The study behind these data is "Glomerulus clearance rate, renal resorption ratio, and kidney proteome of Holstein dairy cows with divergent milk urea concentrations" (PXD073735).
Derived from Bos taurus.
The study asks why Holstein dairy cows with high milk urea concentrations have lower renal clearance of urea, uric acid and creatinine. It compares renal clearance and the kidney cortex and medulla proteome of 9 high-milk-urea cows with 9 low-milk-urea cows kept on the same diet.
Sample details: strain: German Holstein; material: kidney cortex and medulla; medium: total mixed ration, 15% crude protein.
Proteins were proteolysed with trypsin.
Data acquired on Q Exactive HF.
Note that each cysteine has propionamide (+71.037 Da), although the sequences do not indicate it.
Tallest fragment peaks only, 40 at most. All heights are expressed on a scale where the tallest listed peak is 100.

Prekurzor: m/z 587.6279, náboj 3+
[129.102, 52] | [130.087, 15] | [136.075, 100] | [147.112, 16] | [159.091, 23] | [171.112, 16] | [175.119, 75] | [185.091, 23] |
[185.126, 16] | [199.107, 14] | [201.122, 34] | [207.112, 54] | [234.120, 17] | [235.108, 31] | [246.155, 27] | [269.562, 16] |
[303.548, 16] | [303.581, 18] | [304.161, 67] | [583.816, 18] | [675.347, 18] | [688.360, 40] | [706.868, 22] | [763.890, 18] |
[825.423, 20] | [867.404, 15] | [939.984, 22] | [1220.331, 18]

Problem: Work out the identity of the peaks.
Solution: 175.119 [y(1)], 304.161 [y(2)], 688.360 [y(6)], 825.423 [y(7)], 583.816 [y(10)++], 706.868 [y(12)++], 763.890 [y(13)++], 235.108 [b(2)], 207.112 [a(2)], 171.112 [AV internal], 136.075 [immonium Y]

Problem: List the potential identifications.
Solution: AYNM(ox)VDIIHAVVDER
Confidence: secure

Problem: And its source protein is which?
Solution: Propionyl-CoA carboxylase beta chain, mitochondrial (PCCB, Q2TBR0), residues 313 to 327.